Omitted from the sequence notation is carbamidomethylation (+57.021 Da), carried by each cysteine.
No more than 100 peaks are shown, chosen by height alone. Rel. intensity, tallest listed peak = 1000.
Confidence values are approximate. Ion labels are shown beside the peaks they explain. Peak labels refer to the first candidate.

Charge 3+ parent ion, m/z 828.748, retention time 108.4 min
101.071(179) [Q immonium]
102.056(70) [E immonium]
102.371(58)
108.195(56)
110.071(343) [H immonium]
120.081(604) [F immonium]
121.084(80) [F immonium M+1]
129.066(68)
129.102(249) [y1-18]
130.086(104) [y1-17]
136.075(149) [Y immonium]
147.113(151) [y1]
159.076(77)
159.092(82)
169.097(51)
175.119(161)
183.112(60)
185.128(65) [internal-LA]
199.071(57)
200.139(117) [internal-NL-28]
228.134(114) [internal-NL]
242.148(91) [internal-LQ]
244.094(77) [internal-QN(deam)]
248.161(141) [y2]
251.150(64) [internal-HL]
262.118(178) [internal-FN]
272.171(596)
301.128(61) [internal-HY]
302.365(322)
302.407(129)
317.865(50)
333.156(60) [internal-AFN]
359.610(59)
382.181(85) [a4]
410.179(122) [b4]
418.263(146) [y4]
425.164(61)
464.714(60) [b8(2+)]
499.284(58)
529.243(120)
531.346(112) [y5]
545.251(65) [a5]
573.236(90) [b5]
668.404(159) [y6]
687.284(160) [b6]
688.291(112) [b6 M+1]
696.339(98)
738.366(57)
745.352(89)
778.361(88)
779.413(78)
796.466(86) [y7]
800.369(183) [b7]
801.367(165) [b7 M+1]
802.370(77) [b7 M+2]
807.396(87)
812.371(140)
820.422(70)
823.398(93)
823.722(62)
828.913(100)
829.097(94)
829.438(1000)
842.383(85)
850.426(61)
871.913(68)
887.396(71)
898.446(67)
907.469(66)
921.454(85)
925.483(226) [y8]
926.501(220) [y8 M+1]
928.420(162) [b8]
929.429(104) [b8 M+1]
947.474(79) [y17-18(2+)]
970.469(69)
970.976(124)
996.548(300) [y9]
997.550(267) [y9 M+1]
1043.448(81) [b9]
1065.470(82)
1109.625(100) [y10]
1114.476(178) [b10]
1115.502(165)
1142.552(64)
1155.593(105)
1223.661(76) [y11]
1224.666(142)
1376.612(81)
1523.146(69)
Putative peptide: SNAHYNLQN(deam)AFNLAEQHLGLTK
Certainty: 98%
Mods: deamidation on N9 | Elemental formula: C109H166N32O35 | Theoretical neutral mass: 2483.2193 Da | Explained intensity: 53%

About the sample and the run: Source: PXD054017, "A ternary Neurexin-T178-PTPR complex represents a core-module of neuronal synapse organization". The study's record names Mus musculus and Rattus norvegicus. Brain or neuron membrane fractions solubilized in CL-91, affinity-purified, run briefly on SDS-PAGE, lanes cut in two sections, in-gel trypsin digest; nanoLC C18, acetic acid/acetonitrile gradient, Orbitrap Elite (CID top10) or Q Exactive HF-X (HCD top25), positive mode. The sample: material: brain membrane fraction; treatment: none (input membranes); method: Q Exactive HF-X, HCD top25. The digesting enzyme was trypsin. Acquired with HCD fragmentation.